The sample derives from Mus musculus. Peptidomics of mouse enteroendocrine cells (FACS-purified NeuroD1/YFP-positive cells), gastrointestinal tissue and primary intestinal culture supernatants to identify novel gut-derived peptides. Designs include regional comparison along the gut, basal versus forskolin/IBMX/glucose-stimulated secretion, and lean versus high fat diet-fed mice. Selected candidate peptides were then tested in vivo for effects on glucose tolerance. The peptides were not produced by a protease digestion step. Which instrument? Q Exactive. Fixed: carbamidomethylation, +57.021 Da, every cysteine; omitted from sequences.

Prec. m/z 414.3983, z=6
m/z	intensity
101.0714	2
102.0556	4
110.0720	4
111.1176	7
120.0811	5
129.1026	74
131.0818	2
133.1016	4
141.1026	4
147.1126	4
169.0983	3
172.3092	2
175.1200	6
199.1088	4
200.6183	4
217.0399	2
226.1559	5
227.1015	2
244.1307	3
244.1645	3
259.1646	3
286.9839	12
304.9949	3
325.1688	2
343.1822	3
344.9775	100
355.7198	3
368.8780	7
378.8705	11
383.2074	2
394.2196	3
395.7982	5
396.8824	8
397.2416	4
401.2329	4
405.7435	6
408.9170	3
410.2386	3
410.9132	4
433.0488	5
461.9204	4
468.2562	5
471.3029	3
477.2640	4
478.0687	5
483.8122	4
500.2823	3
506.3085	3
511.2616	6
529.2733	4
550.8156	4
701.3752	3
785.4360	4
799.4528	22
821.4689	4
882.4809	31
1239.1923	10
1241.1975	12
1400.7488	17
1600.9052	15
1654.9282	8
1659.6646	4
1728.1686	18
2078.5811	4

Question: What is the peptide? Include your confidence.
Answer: PKRKAEGDAKGDKTKVKDEPQR, probability 0.98

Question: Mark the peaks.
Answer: 101.0714 (immonium Q); 102.0556 (immonium E); 175.1200 (y1); 200.6183 (y3++); 226.1559 (b2); 355.7198 (b6++); 383.2074 (y3-NH3); 410.2386 (y10+++); 468.2562 (b9-H2O++); 477.2640 (b9++); 500.2823 (y8++); 511.2616 (y4-H2O); 529.2733 (y4); 550.8156 (y9++); 882.4809 (b8); 1400.7488 (y12)

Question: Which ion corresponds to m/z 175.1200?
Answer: Ion: y1. m/z: 175.1200. Corresponds to the last residue (R), charge 1+.

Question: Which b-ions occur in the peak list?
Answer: b2, b6, b8 and b9.